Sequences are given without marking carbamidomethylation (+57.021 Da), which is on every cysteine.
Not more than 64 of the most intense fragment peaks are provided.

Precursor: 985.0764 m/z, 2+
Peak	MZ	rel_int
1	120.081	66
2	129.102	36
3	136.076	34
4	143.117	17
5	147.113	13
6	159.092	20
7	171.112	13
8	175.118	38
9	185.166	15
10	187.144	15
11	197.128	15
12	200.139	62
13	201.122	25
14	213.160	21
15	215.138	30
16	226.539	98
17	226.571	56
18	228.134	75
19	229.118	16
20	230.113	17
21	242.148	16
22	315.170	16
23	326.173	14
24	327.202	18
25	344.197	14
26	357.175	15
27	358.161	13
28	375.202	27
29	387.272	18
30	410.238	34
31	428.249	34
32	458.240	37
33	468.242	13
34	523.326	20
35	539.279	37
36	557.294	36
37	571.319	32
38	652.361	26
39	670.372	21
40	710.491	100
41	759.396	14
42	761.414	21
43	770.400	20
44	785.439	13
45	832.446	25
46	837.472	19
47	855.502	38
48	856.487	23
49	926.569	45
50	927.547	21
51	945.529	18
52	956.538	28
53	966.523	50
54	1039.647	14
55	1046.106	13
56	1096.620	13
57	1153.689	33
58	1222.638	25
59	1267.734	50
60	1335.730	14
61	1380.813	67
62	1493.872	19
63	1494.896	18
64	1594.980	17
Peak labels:
* 175.118 = y1
* 387.272 = y3
* 710.491 = y6
* 926.569 = y8
* 1039.647 = y9
* 1153.689 = y10
* 1267.734 = y11
* 1380.813 = y12
* 228.134 = b2
* 375.202 = b3
* 458.240 = b4-H2O
* 571.319 = b5-H2O
* 200.139 = a2
* 326.173 = int. DPI
* 120.081 = immonium F
Suggested sequence: NIFTILNNITDPIIIVR [very high]
Modifications: none
Formula: C91H153N23O25
Calculated mass: 1968.1408 Da
Precursor mass error: -1.3 ppm
Bonds covered: 10 of 16
Residues whose order the peaks leave open: N1-I2, T4-I5, T10-D11, P12-I14, I15-V16

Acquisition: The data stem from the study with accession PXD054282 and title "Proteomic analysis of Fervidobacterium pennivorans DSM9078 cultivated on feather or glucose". This one is from Fervidobacterium pennivorans DSM 9078. Recorded for this sample: strain: DSM 9078; genome: CP003260. Digestion of the proteins employed trypsin. Acquisition instrument: Orbitrap Exploris 480.